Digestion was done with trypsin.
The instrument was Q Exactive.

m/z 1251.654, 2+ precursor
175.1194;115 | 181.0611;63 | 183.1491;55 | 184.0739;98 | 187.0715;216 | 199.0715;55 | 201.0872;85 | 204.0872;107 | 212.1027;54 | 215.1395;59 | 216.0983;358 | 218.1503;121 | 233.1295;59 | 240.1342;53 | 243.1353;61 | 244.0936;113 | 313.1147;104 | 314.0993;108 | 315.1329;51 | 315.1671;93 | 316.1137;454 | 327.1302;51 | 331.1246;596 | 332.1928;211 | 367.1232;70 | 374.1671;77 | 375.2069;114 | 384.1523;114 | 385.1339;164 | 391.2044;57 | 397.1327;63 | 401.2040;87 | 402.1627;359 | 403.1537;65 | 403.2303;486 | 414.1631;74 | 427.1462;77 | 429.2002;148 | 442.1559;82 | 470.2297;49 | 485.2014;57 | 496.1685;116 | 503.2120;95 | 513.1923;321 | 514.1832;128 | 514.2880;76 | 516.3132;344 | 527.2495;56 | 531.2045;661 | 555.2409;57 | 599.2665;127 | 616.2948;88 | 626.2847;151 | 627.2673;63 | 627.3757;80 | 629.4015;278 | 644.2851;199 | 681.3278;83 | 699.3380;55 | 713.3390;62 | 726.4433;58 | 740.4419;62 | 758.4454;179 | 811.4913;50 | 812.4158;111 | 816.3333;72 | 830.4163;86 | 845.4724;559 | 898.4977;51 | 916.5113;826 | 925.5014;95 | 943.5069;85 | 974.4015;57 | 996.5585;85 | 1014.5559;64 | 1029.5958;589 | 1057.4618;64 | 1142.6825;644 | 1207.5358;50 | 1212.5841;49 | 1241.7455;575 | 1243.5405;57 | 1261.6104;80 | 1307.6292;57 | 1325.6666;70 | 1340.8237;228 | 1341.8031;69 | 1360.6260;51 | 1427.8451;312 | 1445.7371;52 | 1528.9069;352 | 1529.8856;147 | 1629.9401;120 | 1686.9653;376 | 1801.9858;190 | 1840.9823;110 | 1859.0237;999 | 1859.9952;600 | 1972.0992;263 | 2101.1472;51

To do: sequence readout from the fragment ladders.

The precursor, m/z 1251.654 with charge state 2+, has neutral mass 2501.293 Da.

With water plus a proton (19.018) as the starting point, the y ladder from the C-terminus reads:
y2 218.1503: +199.1325 = a gap (could be A + K, in either order)
y3 332.1928: +114.0425 = N
y4 403.2303: +71.0375 = A
y5 516.3132: +113.0829 = L/I
y6 629.4015: +113.0883 = L/I
y7 758.4454: +129.0439 = E
y8 845.4724: +87.0270 = S
y9 916.5113: +71.0389 = A
y10 1029.5958: +113.0845 = L/I
y11 1142.6825: +113.0867 = L/I
y12 1241.7455: +99.0630 = V
y13 1340.8237: +99.0782 = V
y14 1427.8451: +87.0214 = S
y15 1528.9069: +101.0618 = T
y16 1629.9401: +101.0332 = T
y17 1686.9653: +57.0252 = G
y18 1801.9858: +115.0205 = D
y19 1859.0237: +57.0379 = G
y20 1972.0992: +113.0755 = L/I
y21 2101.1472: +129.0480 = E
The gap from the last y ion to the whole peptide (MH+) is 401.15, which corresponds to residues not identified by this step

b series, read from the N-terminus, starting from a proton (1.007):
b2 216.0983: +215.0910 = a gap (could be N + T, or Q + S, in either order)
b3 331.1246: +115.0263 = D
b4 402.1627: +71.0381 = A
b5 531.2045: +129.0418 = E
b6 644.2851: +113.0806 = L/I
b8 816.3333: +172.0482 = a gap (could be D + G, in either order)
b10 974.4015: +158.0682 = a gap (could be A + S, or G + T, in either order)
b(n) 1360.6260: +386.2245 = residues not identified by this step

So far the sequence reads {215.0910}DAELGDGTTSVVLLASELLAN{199.1325}, with masses in place of the unread parts. Any L could be I.

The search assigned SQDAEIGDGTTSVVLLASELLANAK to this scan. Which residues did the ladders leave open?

SQ accounts for the 215.0910 gap (calc. 215.091).
AK accounts for the 199.1325 gap (calc. 199.132).
Total: 2501.286 Da calculated, 2501.293 Da from the precursor.

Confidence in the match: 0.99
Peak labels: 187.0715 int DA, 199.0715 b2-NH3, 201.0872 int AE, 215.1395 int EI-CO, 216.0983 b2, 218.1503 y2, 243.1353 int EI, 244.0936 int QD, 313.1147 b3-H2O, 314.0993 b3-NH3, 315.1329 int QDA, 315.1671 y3-NH3, 316.1137 int DAE, 331.1246 b3, 332.1928 y3, 374.1671 a4, 384.1523 b4-H2O, 385.1339 b4-NH3, 401.2040 int LASE, 402.1627 b4, 403.2303 y4, 429.2002 int DAEI, 503.2120 a5, 513.1923 b5-H2O, 514.1832 b5-NH3, 516.3132 y5, 531.2045 b5, 616.2948 a6, 626.2847 b6-H2O, 627.2673 b6-NH3, 629.4015 y6, 644.2851 b6, 740.4419 y7-H2O, 758.4454 y7, 816.3333 b8, 845.4724 y8, 898.4977 y9-H2O, 916.5113 y9, 974.4015 b10, 1029.5958 y10, 1142.6825 y11, 1241.7455 y12, 1243.5405 b13-H2O, 1340.8237 y13, 1360.6260 b14, 1427.8451 y14, 1528.9069 y15, 1629.9401 y16, 1686.9653 y17, 1801.9858 y18, 1840.9823 y19-H2O, 1859.0237 y19, 1972.0992 y20, 2101.1472 y21